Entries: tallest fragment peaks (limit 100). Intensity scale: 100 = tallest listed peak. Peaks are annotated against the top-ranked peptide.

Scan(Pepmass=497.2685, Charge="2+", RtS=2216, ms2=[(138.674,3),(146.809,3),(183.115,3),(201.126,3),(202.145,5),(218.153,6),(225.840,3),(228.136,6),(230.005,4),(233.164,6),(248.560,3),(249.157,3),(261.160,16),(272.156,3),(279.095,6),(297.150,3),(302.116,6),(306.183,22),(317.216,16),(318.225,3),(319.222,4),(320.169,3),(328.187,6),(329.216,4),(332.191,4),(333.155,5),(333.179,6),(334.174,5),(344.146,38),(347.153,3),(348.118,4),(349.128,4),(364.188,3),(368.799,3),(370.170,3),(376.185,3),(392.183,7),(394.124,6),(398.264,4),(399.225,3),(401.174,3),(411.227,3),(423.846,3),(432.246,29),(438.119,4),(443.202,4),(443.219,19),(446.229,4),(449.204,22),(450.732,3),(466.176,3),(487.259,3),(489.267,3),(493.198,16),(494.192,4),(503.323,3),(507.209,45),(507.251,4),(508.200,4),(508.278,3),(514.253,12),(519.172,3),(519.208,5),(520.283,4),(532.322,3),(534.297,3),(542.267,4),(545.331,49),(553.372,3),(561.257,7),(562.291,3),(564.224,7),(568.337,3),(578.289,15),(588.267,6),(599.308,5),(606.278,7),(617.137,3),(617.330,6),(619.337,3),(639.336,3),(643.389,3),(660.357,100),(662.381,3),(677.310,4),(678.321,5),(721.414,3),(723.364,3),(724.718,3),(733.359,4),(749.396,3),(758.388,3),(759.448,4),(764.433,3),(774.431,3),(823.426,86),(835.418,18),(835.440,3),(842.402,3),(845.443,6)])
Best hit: not identified

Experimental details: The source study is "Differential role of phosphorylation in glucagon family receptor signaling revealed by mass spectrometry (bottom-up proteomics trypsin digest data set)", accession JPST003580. The sample was sourced from Homo sapiens. Recorded for this sample: strain: FreeStyle 293-F; material: cells; treatment: vehicle (DMSO); time: 10 min. Protein digestion was performed with trypsin.